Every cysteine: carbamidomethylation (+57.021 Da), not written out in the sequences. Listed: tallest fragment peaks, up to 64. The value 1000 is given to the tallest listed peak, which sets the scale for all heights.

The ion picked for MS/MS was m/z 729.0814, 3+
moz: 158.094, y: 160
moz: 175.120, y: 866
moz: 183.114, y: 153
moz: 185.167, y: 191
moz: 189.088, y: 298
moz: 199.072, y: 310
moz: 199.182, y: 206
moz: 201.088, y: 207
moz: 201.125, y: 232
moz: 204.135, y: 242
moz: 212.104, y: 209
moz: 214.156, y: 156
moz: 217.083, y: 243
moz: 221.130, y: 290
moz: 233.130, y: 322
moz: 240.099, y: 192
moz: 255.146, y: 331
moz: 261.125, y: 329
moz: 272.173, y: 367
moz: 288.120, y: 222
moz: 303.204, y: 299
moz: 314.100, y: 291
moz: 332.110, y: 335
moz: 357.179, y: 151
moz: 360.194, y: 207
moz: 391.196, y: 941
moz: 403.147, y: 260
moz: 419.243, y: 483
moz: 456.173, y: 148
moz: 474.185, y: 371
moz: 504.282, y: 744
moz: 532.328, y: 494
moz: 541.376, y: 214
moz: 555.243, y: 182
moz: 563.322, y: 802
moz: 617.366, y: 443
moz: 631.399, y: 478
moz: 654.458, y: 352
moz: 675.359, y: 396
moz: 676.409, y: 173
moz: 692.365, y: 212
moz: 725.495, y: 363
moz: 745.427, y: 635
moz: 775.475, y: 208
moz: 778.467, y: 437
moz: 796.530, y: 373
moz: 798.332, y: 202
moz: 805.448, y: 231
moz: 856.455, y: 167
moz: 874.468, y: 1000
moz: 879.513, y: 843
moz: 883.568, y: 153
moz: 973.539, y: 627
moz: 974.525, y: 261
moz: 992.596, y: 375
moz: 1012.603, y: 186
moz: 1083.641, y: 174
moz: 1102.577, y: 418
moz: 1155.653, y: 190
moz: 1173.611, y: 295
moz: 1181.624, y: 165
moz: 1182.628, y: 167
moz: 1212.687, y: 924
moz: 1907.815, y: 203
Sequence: KIVSLLAASEAEVEQLLSER (confidence 0.99)
Modified residues: none
Chemical formula: C95H165N25O33
Error: +10.2 ppm
Backbone bonds with an ion: 14 of 19
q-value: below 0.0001
Organism: Homo sapiens
Neutral mass: 2184.222 Da
Order not shown by the fragments: K1-L5, S18-E19
Fragment matches: 158.094 y1-NH3+ | 175.120 y1+ | 183.114 internal SL-H2O | 189.088 internal SE-CO | 199.072 internal SE-H2O | 201.088 internal EA | 201.125 internal SL | 217.083 internal SE | 288.120 internal ASE | 357.179 internal VEQ | 391.196 y3+ | 504.282 y4+ | 541.376 b5+ | 617.366 y5+ | 654.458 b6+ | 725.495 b7+ | 745.427 y6+ | 796.530 b8+ | 856.455 y7-H2O+ | 874.468 y7+ | 883.568 b9+ | 973.539 y8+ | 1012.603 b10+ | 1083.641 b11+ | 1102.577 y9+ | 1173.611 y10+ | 1212.687 b12+

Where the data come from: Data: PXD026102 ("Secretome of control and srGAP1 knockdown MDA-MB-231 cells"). Organism: Homo sapiens. Sample conditions: strain: MDA-MB-231; material: conditioned medium (secretome); health: breast cancer; time: 48 h conditioning. For digestion, trypsin was used. Acquired on Q Exactive HF.